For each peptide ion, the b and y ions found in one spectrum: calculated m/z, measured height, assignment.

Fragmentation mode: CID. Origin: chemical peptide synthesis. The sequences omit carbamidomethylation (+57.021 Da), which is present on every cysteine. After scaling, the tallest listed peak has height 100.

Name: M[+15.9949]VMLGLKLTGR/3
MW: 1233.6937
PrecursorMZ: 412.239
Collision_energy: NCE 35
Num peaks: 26
167.098 1 y3++
175.119 3 y1
223.640 11 y4++
232.140 21 y2
247.111 5 b2
287.687 16 y5++
333.188 38 y3
344.229 10 y6++
372.740 64 y7++
378.152 32 b3
395.222 13 b7++
429.282 100 y8++
446.272 51 y4
451.764 8 b8++
491.236 9 b4
494.802 28 y9++
502.288 1 b9++
530.798 11 b10++
544.336 11 y10++
548.257 11 b5
661.341 20 b6
687.451 2 y6
744.473 2 y7
789.436 6 b7
857.557 1 y8
902.520 1 b8

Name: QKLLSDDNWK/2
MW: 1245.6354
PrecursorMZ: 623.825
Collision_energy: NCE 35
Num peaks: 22
257.161 6 b2
333.192 5 y2
339.148 1 y5++
343.198 1 b6++
370.245 16 b3
439.206 7 y7++
447.235 32 y3
483.329 9 b4
495.748 5 y8++
550.772 9 b9++
559.796 14 y9++
562.262 36 y4
570.361 8 b5
677.289 18 y5
685.388 10 b6
764.321 100 y6
800.415 12 b7
877.405 60 y7
914.458 4 b8
990.489 84 y8
1100.537 10 b9
1118.584 2 y9

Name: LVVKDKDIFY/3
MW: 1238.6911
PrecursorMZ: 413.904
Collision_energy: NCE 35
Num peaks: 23
182.081 21 y1
213.160 17 b2
220.665 1 b4++
278.179 1 b5++
312.228 1 b3
329.150 3 y2
342.226 1 b6++
343.181 1 y5++
440.323 1 b4
442.234 1 y3
456.282 2 b8++
464.742 1 y7++
514.277 100 y8++
529.816 40 b9++
555.350 1 b5
557.261 1 y4
563.811 24 y9++
683.445 1 b6
685.356 1 y5
798.472 1 b7
800.383 1 y6
911.556 1 b8
928.477 1 y7

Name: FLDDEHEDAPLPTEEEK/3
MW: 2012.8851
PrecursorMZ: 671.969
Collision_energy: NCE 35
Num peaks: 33
261.160 5 b2
276.155 2 y2
318.148 1 y5++
366.674 18 y6++
376.187 1 b3
379.161 1 b6++
405.198 3 y3
423.216 4 y7++
471.743 36 y8++
491.214 3 b4
507.261 8 y9++
585.241 22 b10++
629.296 11 y11++
635.288 33 y5
641.783 68 b11++
690.309 3 b12++
732.341 88 y6
757.315 3 b6
762.347 9 y13++
819.860 11 y14++
845.425 9 y7
869.876 6 b15++
877.374 100 y15++
886.358 4 b7
933.916 11 y16++
934.397 5 b16++
942.478 17 y8
1001.385 3 b8
1013.515 2 y9
1072.422 24 b9
1169.475 3 b10
1257.584 1 y11
1282.559 12 b11

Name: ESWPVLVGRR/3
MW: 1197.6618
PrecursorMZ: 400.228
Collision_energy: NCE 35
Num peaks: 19
166.114 1 y2++
175.119 43 y1
194.624 15 y3++
217.082 7 b2
244.159 80 y4++
300.701 79 y5++
331.220 3 y2
350.235 88 y6++
388.242 49 y3
398.761 6 y7++
403.161 1 b3
487.310 26 y4
491.801 100 y8++
500.214 6 b4
535.317 3 y9++
599.282 2 b5
600.394 32 y5
699.462 3 y6
712.366 1 b6

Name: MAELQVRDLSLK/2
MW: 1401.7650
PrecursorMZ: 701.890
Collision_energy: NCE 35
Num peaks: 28
203.085 2 b2
260.197 9 y2
332.127 17 b3
347.229 13 y3
366.224 1 y6++
414.723 1 b7++
445.212 7 b4
460.313 54 y4
472.237 3 b8++
479.788 3 y8++
536.330 38 y9++
572.295 4 b10++
573.270 5 b5
575.340 10 y5
600.851 21 y10++
636.370 17 y11++
672.339 4 b6
731.441 21 y6
828.440 11 b7
830.509 26 y7
943.467 100 b8
958.568 22 y8
1056.551 26 b9
1071.652 13 y9
1143.583 34 b10
1200.695 6 y10
1256.667 52 b11
1271.732 3 y11

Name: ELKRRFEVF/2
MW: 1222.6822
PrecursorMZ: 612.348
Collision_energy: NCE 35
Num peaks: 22
243.134 1 b2
264.169 2 b4++
265.155 5 y2
342.219 4 b5++
371.229 1 b3
394.197 2 y3
415.753 10 b6++
427.238 2 y6++
480.275 37 b7++
491.285 9 y7++
527.330 5 b4
529.809 100 b8++
541.266 4 y4
547.827 52 y8++
683.431 4 b5
697.367 6 y5
830.500 1 b6
853.468 1 y6
959.542 1 b7
981.563 1 y7
1058.611 3 b8
1094.647 1 y8

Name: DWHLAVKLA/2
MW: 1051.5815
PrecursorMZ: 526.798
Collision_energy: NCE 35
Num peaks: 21
203.139 13 y2
215.655 1 y4++
251.173 8 y5++
276.632 1 b4++
302.114 4 b2
312.150 1 b5++
361.685 1 b6++
376.245 100 y7++
430.302 13 y4
439.172 46 b3
469.285 51 y8++
482.274 51 b8++
501.340 41 y5
552.257 24 b4
614.424 49 y6
623.294 23 b5
722.362 48 b6
751.482 18 y7
850.457 21 b7
937.562 1 y8
963.541 1 b8

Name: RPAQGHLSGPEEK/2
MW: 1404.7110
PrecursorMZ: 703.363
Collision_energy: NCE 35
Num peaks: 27
254.161 19 b2
276.155 11 y2
324.172 3 b6++
325.198 4 b3
380.714 11 b7++
453.257 19 b4
501.267 16 b10++
502.251 25 y4
510.278 18 b5
541.267 15 y10++
559.272 73 y5
565.789 58 b11++
625.312 25 y12++
630.310 100 b12++
646.304 55 y6
647.337 60 b6
759.388 39 y7
760.421 89 b7
847.453 73 b8
896.447 6 y8
904.475 58 b9
953.469 14 y9
1081.527 8 y10
1130.570 67 b11
1152.564 17 y11
1249.617 12 y12
1259.613 9 b12

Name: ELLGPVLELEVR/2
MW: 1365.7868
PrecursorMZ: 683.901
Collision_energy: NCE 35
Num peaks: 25
243.134 11 b2
274.187 10 y2
356.218 7 b3
403.230 13 y3
413.239 7 b4
429.258 1 y7++
477.785 36 y8++
506.295 25 y9++
510.292 1 b5
516.314 22 y4
562.837 100 y10++
609.361 9 b6
619.379 2 y11++
645.357 48 y5
722.445 8 b7
758.441 59 y6
851.487 6 b8
857.509 3 y7
954.562 59 y8
964.571 4 b9
1011.583 68 y9
1093.614 4 b10
1124.667 18 y10
1192.682 2 b11
1237.751 1 y11

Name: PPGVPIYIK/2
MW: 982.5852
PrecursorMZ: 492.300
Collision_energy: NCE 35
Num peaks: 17
147.113 3 y1
195.113 2 b2
252.134 1 b3
260.197 5 y2
317.202 2 y5++
351.203 10 b4
423.260 3 y3
443.773 100 y8++
448.255 3 b5
536.344 1 y4
561.340 8 b6
633.397 22 y5
724.403 21 b7
732.465 2 y6
789.487 13 y7
837.487 21 b8
886.540 33 y8